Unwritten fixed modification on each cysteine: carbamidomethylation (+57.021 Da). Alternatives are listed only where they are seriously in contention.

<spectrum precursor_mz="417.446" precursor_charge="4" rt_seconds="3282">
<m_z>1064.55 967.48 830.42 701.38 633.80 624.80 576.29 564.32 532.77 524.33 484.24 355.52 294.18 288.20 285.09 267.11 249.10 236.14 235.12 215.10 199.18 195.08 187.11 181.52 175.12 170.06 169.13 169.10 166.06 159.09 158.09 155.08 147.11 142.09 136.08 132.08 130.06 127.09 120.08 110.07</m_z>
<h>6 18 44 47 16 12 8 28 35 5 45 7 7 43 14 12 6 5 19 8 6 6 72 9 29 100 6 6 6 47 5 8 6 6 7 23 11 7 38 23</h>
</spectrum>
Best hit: WDVDSPHEHFELR
Match confidence: 0.99
PTMs: none | Chemical formula: C75H103N21O23 | Theoretical neutral mass: 1665.7536 Da | Cleavages seen: 9 of 12 | Protein: Cysteine repeat modular protein A (TGRH88_069420, A0A7J6K144) | Taxon: Toxoplasma gondii | Observed mass: 1665.755 Da | Order not shown by the fragments: W1-V3, F10-E11
Peaks accounted for: [(110.07, "imm. H"), (120.08, "imm. F"), (158.09, "y1-NH3"), (159.09, "imm. W"), (175.12, "y1"), (187.11, "internal DV-CO"), (215.10, "internal DV"), (235.12, "internal PH"), (249.10, "internal HE-H2O"), (267.11, "internal HE"), (288.20, "y2"), (355.52, "y8+++"), (484.24, "y7++"), (532.77, "y8++"), (564.32, "y4"), (576.29, "y9++"), (624.80, "y10-H2O++"), (633.80, "y10++"), (701.38, "y5"), (830.42, "y6"), (967.48, "y7")]

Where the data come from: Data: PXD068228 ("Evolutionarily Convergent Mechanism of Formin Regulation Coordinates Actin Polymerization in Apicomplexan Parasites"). Biological source: Toxoplasma gondii ME49. Conditions of this sample: strain: ME49; extract: in-gel tryptic digest. Proteins were digested with trypsin. Tandem mass spectra were obtained on Orbitrap Eclipse.